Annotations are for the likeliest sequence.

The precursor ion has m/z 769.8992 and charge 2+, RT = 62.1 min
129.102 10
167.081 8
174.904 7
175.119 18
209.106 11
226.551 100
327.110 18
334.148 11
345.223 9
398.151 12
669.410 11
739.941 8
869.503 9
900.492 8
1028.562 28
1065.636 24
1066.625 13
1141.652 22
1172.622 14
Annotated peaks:
175.119,y1
327.110,b2
334.148,b3-CH4SO
345.223,y3
398.151,b3
900.492,y7
1028.562,y8
1141.652,y9
Suggested sequence: [Acetyl]-M[Oxidation]HAIQQQLWAVR
Confidence: 99%
Mods: acetylation on the N-terminus and oxidation on M1
Monoisotopic mass: 1537.7824 Da
Precursor error: +1.0 ppm
From protein: Autophagy-related protein 3 (FOMPIDRAFT_1021827, S8EHH8)
Position in protein: 1-12
Order taken from the database: M1-H2, Q6-W9, A10-V11

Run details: Origin (species): Fomitopsis pinicola. The peptides come from proteins digested with trypsin. Analysis was carried out on Orbitrap Exploris 480.